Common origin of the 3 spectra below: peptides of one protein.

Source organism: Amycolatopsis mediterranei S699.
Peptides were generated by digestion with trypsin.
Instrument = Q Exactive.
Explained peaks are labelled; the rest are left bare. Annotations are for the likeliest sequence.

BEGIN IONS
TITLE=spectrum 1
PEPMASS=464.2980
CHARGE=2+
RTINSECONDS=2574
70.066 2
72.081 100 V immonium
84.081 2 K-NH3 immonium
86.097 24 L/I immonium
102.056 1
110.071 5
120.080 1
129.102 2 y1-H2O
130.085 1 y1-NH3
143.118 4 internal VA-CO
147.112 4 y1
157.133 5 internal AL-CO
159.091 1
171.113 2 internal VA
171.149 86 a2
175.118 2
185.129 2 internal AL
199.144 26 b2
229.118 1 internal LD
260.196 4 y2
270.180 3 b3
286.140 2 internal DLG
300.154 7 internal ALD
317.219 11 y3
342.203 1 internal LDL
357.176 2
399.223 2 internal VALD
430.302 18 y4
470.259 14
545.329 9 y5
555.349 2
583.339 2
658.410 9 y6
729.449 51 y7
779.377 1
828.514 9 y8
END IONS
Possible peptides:
1. VVALDLGIK 99%

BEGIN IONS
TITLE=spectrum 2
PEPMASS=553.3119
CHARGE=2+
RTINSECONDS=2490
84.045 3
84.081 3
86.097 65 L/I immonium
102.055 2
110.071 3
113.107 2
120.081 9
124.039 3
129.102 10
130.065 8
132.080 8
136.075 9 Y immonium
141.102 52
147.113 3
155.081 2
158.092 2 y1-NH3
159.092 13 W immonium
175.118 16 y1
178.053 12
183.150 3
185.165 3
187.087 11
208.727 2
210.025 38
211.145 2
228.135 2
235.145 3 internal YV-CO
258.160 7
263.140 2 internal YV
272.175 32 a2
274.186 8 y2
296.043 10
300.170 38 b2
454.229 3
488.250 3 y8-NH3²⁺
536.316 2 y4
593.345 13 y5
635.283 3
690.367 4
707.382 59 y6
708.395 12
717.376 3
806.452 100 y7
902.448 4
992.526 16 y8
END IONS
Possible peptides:
1. IWVNGYVVR 99%

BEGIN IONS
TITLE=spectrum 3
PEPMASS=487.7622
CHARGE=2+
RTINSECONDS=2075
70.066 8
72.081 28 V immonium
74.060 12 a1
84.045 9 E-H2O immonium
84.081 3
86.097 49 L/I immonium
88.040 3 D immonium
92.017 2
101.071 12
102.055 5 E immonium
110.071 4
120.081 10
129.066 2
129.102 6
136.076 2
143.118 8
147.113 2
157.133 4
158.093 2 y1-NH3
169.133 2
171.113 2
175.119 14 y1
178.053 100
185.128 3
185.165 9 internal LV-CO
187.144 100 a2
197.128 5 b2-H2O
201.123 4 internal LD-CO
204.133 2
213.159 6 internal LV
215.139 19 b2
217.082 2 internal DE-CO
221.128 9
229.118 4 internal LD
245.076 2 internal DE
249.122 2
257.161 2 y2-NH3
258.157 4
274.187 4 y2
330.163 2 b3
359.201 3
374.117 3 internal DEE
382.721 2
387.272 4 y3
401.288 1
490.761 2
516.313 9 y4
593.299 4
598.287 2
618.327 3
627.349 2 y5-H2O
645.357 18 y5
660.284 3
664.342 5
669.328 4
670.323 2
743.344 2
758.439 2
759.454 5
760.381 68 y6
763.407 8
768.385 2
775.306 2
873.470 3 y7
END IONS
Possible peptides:
1. TLDEELVR 99%

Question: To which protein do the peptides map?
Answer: Carbamoyl phosphate synthase small chain (carA, A0A9R0NVA0).

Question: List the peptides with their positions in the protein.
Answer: IWVNGYVVR (77-85), TLDEELVR (99-106), VVALDLGIK (183-191).

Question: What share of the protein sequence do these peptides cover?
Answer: 7% of the sequence (26 out of 373 residues).